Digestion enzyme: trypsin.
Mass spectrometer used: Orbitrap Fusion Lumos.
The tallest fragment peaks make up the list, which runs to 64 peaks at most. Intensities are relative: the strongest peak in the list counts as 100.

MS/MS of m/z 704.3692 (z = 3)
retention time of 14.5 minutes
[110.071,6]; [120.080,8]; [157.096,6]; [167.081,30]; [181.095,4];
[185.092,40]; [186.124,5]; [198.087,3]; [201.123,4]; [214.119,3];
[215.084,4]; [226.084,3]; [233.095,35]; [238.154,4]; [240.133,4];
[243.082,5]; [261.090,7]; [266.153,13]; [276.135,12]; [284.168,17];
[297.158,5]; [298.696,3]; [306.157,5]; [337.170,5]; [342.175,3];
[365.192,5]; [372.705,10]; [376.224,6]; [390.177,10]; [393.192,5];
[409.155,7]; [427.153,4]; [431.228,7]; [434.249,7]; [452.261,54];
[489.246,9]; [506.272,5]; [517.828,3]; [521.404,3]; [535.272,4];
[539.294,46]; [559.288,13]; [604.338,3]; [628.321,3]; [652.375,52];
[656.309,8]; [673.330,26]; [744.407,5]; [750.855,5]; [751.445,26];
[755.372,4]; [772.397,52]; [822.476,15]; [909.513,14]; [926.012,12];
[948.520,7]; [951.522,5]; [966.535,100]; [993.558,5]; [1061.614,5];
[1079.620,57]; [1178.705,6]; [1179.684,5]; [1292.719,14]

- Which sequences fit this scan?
  EMPSVFQNVLGSAVLSPAHK, probability 99%

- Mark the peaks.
  * 284.168 = y2
* 452.261 = y4
* 539.294 = y5
* 652.375 = y6
* 751.445 = y7
* 376.224 = y7++
* 822.476 = y8
* 909.513 = y9
* 966.535 = y10
* 1079.620 = y11
* 1292.719 = y13
* 926.012 = y18++
* 261.090 = b2
* 434.249 = y4-H2O
* 948.520 = y10-H2O
* 1061.614 = y11-H2O
* 243.082 = b2-H2O
* 233.095 = a2
* 157.096 = internal PS-CO
* 167.081 = internal PS-H2O
* 185.092 = internal PS
* 186.124 = internal NV-CO
* 201.123 = internal LS
* 214.119 = internal NV
* 276.135 = internal FQ
* 306.157 = internal PAH
* 342.175 = internal QNV
* 390.177 = internal FQN
* 431.228 = internal PSVF
* 489.246 = internal VFQN
* 559.288 = internal PSVFQ
* 673.330 = internal PSVFQN
* 110.071 = Imm-H
* 120.080 = Imm-F